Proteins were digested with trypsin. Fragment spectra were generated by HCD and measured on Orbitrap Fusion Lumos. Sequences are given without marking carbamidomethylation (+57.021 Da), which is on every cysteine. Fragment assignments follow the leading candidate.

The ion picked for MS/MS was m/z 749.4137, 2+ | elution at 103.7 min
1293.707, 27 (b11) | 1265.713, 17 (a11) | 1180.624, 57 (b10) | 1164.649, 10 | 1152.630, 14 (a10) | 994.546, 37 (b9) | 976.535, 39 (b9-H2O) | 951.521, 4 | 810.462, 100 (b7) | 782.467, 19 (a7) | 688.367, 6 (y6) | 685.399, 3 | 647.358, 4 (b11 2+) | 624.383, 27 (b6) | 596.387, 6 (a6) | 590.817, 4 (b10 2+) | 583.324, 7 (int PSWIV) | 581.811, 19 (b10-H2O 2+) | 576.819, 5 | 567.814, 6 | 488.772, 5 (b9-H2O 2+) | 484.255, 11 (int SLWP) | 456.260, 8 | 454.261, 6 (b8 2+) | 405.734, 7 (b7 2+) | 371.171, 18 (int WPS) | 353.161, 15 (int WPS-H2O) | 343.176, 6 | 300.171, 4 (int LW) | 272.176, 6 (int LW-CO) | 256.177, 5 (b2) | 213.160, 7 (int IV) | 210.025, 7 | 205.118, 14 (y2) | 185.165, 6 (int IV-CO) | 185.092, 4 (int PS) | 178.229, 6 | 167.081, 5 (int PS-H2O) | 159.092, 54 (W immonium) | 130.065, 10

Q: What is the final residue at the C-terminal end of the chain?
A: The residue is serine (S).

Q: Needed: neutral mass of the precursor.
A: 1496.813 Da [(m/z − 1.00728) × 2].

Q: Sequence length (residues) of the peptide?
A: 13 residues.

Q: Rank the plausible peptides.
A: RVPASLWPSWIVS - 99%